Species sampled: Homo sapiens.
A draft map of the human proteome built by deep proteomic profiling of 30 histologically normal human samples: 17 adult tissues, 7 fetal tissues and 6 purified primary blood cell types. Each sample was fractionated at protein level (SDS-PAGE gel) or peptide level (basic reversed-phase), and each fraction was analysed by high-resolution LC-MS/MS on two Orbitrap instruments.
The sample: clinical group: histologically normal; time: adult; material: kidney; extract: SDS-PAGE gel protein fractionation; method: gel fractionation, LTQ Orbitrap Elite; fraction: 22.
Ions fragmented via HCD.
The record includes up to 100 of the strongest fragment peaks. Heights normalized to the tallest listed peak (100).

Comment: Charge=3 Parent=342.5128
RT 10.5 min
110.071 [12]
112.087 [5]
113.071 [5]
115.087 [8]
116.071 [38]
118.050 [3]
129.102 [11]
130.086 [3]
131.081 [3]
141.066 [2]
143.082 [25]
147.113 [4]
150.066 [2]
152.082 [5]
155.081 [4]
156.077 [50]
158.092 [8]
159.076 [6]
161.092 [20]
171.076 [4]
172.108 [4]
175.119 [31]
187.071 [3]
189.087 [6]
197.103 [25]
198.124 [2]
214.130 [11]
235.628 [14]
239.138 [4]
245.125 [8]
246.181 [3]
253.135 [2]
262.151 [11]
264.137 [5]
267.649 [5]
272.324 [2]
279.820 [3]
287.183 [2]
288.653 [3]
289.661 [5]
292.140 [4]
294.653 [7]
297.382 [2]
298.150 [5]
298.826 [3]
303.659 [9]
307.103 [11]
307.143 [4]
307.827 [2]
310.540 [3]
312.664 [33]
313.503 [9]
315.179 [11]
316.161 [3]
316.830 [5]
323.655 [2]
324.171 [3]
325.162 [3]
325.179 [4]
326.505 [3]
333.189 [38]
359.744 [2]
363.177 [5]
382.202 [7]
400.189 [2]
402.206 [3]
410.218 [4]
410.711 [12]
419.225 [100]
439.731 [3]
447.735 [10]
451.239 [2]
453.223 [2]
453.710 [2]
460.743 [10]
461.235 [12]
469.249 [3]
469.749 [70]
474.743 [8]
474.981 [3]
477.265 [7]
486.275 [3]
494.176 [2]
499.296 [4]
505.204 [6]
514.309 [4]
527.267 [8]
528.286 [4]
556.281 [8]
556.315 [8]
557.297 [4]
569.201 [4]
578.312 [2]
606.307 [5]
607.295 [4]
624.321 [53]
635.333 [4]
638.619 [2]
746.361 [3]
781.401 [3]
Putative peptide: STGRPGHASR
Estimated confidence: 99%
Modifications: none; Formula: C40H68N18O14; Precursor mass error: +0.3 ppm; Share of listed intensity explained: 61%; Backbone bonds with an ion: 8 of 9; From protein: Aminoacylase-1 (ACY1, Q03154); Observed mass: 1024.517 Da; Residues whose order the peaks leave open: G3-R4
Peak annotations: immonium H = 110.07, immonium R-NH3 = 112.09, internal TG-CO = 131.08, internal TG-H2O = 141.07, internal PG = 155.08, y1-NH3 = 158.09, internal TG = 159.08, a2 = 161.09, b2-H2O = 171.08, y1 = 175.12, b2 = 189.09, internal GR = 214.13, y4^2 = 235.63, y2-NH3 = 245.13, y2 = 262.15, y5^2 = 264.14, y8^3 = 279.82, internal PGH = 292.14, y6-H2O^2 = 303.66, y6^2 = 312.66, y9^3 = 313.50, y3-H2O = 315.18, y3-NH3 = 316.16, y3 = 333.19, internal PGHA = 363.18, y7-NH3^2 = 382.20, b4 = 402.21, y8-H2O^2 = 410.22, y8-NH3^2 = 410.71, y8^2 = 419.23, y4-NH3 = 453.22, y9-H2O^2 = 460.74, y9-NH3^2 = 461.24, y9^2 = 469.75, y5 = 527.27, a6 = 528.29, b6 = 556.28, y6-H2O = 606.31, y6-NH3 = 607.30, y6 = 624.32